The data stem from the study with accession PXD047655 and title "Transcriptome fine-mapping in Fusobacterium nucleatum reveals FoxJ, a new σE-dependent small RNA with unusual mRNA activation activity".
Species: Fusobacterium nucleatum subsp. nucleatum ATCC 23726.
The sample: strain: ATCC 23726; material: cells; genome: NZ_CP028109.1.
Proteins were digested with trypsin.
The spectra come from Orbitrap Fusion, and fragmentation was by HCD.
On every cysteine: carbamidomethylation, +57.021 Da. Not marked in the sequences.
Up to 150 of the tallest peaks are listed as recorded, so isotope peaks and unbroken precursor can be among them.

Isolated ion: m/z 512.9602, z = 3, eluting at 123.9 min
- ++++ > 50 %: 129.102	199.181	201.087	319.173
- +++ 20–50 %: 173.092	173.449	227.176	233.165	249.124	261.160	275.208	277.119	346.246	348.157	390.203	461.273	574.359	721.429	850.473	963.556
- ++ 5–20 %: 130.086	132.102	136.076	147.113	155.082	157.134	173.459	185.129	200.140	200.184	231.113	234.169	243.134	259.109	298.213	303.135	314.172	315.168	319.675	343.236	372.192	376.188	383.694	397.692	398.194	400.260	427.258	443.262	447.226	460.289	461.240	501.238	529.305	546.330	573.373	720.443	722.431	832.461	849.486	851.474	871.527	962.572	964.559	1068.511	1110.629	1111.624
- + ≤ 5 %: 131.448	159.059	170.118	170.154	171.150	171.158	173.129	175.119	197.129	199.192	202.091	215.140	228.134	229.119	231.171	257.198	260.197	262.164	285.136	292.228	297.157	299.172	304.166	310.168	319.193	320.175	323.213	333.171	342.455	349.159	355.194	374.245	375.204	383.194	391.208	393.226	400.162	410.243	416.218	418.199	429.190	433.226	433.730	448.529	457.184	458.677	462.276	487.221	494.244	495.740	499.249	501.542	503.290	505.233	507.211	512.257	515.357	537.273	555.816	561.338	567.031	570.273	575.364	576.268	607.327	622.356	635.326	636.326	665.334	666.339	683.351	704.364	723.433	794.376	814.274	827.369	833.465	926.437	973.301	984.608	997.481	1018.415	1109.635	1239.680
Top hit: LLAEFLEFIN(deam)AKK
Estimated confidence: fairly confident
Other candidates: none found
Modifications: deamidation on N10; Elemental formula: C74H117N15O20; Theoretical neutral mass: 1535.8599 Da; Error: -0.8 ppm; Matched intensity: 46%; Bond coverage: 11 of 12; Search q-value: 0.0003; Organism: Fusobacterium nucleatum; Precursor neutral mass: 1535.859 Da; Residues whose order the peaks leave open: none
Assigned peaks:
129.10	y1-H2O
130.09	y1-NH3
147.11	y1
199.18	a2
200.18	a2 iso1
227.18	b2
257.20	y2-H2O
275.21	y2
298.21	b3
314.17	int(LAE)
315.17	int(N(deam)AK)
346.25	y3
348.16	int(AEF)
349.16	int(AEF) iso1
372.19	int(EFL-H2O)
376.19	int(FIN(deam))
390.20	int(EFL)
391.21	int(EFL) iso1
427.26	b4
443.26	y4-H2O
447.23	int(FIN(deam)A)
461.24	int(LAEF)
461.27	y4
462.28	y4 iso1
503.29	int(LEFI)
505.23	int(EFIN(deam))
537.27	int(FLEF)
555.82	y9++
574.36	y5
575.36	y5 iso1
721.43	y6
722.43	y6 iso1
723.43	y6 iso2
832.46	y7-H2O
833.47	y7-H2O iso1
850.47	y7
851.47	y7 iso1
963.56	y8
964.56	y8 iso1
1110.63	y9
1111.62	y9 iso1
1239.68	y10